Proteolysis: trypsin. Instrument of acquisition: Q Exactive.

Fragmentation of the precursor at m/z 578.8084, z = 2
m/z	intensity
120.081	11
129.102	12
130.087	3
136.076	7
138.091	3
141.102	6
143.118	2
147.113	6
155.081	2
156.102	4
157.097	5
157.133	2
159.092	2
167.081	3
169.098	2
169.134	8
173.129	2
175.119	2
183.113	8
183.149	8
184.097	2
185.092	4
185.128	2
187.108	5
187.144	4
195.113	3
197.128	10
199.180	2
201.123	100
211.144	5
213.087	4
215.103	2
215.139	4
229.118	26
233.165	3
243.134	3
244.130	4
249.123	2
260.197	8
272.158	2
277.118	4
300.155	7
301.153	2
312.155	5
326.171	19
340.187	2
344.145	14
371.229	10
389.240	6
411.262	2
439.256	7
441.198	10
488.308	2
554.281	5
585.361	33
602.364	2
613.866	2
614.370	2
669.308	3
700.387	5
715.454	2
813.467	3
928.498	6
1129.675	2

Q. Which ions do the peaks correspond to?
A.
y1-H2O	129.102
y1-NH3	130.087
y1	147.113
PV-CO internal	169.134
DP-CO internal	185.092
PV internal	197.128
a2	201.123
DP internal	213.087
EL-CO internal	215.139
b2	229.118
EL internal	243.134
y2	260.197
DPV internal	312.155
IDP internal	326.171
b3	344.145
y3-H2O	371.229
y3	389.240
PVEL internal	439.256
DIDP internal	441.198
y4	488.308
y5	585.361
b6	669.308
y6	700.387
y7	813.467
y8	928.498

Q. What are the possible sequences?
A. DLDIDPVELK
Est. probability: 99%

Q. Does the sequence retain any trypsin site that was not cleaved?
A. Count: 0.

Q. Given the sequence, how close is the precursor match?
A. The theoretical value, m/z 578.8084, yields a relative error of -0.1 ppm.

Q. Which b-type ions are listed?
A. b2, b3 and b6.

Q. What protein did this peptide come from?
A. NADH-ubiquinone oxidoreductase subunit (AA0117_g1091, A0A4Q4NVL0, Alternaria alternata), residues 338 to 347; the same sequence is also encoded elsewhere (other genes: 1).